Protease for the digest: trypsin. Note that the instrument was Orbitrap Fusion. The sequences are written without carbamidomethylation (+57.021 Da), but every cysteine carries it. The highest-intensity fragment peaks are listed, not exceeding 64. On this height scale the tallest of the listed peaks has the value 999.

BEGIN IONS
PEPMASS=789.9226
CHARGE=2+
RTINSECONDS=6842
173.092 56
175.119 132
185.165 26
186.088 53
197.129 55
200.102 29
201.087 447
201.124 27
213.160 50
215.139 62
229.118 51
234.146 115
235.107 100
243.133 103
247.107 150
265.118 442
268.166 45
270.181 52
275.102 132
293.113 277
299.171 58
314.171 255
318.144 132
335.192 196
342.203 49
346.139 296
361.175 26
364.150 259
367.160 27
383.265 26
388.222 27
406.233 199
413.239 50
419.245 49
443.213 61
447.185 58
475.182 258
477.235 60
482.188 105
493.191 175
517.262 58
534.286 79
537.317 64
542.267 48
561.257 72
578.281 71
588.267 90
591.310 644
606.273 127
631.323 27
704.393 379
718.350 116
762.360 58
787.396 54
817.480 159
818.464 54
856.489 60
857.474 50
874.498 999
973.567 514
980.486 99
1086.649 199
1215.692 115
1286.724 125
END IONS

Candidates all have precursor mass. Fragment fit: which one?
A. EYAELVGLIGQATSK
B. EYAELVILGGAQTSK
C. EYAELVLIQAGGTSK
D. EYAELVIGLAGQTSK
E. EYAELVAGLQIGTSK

Option A, EYAELVGLIGQATSK. Matched b and y ions per candidate: 17 for A, 13 for B, 11 for C, 13 for D and 11 for E.

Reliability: 99%
Fragment assignments: {"173.092": "internal AT", "185.165": "internal LV-CO", "186.088": "internal GQ", "200.102": "internal QA", "201.087": "internal AE", "213.160": "internal LV", "215.139": "internal EL-CO", "234.146": "y2", "235.107": "internal YA", "243.133": "internal EL", "265.118": "a2", "270.181": "internal LVG", "275.102": "b2-H2O", "293.113": "b2", "299.171": "internal IGQ", "314.171": "internal AEL", "335.192": "y3", "342.203": "internal ELV", "346.139": "b3-H2O", "364.150": "b3", "383.265": "internal LVGL", "388.222": "y4-H2O", "406.233": "y4", "413.239": "internal AELV", "475.182": "b4-H2O", "477.235": "internal YAEL", "493.191": "b4", "517.262": "y5-NH3", "534.286": "y5", "578.281": "a5", "588.267": "b5-H2O", "591.310": "y6", "606.273": "b5", "704.393": "y7", "762.360": "b7", "817.480": "y8", "856.489": "y9-H2O", "857.474": "y9-NH3", "874.498": "y9", "973.567": "y10", "1086.649": "y11", "1215.692": "y12", "1286.724": "y13"}